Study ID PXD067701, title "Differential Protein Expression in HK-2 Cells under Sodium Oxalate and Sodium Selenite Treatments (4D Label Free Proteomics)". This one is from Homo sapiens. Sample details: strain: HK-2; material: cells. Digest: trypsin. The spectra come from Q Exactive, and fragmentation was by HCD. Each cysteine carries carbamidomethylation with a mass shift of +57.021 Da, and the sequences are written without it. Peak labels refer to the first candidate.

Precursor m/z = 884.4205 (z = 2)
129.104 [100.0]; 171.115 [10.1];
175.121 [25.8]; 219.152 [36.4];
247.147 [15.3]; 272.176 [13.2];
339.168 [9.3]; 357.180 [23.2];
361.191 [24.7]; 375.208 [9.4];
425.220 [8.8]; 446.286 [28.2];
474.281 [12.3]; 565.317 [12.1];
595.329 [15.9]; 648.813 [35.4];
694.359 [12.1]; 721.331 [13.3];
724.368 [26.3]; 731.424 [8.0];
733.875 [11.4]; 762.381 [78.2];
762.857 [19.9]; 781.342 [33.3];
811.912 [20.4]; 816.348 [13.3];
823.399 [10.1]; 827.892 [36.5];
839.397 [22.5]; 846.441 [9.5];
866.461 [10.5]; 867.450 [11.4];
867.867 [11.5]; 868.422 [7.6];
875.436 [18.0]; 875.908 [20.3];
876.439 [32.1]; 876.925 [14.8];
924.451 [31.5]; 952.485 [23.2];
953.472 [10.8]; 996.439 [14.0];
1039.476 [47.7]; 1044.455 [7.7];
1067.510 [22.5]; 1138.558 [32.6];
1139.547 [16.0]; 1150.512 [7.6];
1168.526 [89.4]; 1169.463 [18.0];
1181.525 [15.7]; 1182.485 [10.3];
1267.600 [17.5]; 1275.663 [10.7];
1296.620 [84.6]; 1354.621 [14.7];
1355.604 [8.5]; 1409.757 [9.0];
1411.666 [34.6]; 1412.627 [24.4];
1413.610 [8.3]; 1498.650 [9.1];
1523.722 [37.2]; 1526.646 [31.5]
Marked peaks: 171.115 = b2, 175.121 = y1, 721.331 = y12(2+), 781.342 = y6, 875.908 = parent-17(2+), 996.439 = y8, 1067.510 = b11-17, 1181.525 = y10, 1498.650 = y13
Candidate: VAVGPYGQSQPSCFDR
Conf.: 75%
Neutral mass: 1766.826 Da